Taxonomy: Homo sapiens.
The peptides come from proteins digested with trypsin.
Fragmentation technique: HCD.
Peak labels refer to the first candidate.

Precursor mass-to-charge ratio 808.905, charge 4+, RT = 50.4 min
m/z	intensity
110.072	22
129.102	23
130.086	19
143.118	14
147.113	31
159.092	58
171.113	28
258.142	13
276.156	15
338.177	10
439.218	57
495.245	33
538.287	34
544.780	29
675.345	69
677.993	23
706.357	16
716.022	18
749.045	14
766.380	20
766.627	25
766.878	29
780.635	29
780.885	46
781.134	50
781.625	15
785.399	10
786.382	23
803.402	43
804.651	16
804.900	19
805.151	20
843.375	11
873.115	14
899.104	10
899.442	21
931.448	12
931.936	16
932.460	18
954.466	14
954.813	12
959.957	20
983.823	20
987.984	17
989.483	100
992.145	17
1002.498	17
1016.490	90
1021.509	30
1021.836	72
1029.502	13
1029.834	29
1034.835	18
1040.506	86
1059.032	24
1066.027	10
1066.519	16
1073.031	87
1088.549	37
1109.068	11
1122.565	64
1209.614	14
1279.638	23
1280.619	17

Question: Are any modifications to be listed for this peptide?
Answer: No modifications to list.

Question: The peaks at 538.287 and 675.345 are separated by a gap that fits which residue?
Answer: Gap: 137.058 | Match: histidine (H) | Residue mass: 137.059

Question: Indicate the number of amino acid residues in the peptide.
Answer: A total of 28 residues.

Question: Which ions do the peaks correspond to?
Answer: 147.113 y1 +K, 276.156 y2 +E, 439.218 y3 +Y, 538.287 y4 +V, 675.345 y5 +H, 338.177 y5(2+), 803.402 y6 +Q, 989.483 y7 +W, 495.245 y7(2+), 1088.549 y8 +V, 544.780 y8(2+), 1209.614 y19(2+), 873.115 y21(3+) +AK, 1002.498 y25(3+), 1021.509 y26(3+) +G, 766.380 y26(4+), 1040.506 y27(3+) +G, 780.635 y27(4+), 171.113 b2 +LG, 987.984 b18(2+), 1016.490 b19(2+) +G, 677.993 b19(3+), 1073.031 b20(2+) +I, 1122.565 b21(2+) +V, 1279.638 b23(2+) +WQ, 899.104 b24(3+) +H, 1029.502 b27(3+) +VYE, 129.102 y1-H2O, 130.086 y1-NH3, 258.142 y2-H2O, 785.399 y6-H2O, 786.382 y6-NH3, 143.118 a2, 804.651 precursor-NH3(4+), 110.072 imm H, 159.092 imm W, 766.627 y26(4+)+i, 766.878 y26(4+)+2i, 780.885 y27(4+)+i, 781.134 y27(4+)+2i, 804.900 precursor-NH3(4+)+i, 805.151 precursor-NH3(4+)+2i, 899.442 b24(3+)+i, 1021.836 y26(3+)+i, 1029.834 b27(3+)+i

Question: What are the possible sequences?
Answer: LGGGSEDAKEIMQHRFFAGIVWQHVYEK
Certainty: 99%
Could also be: none found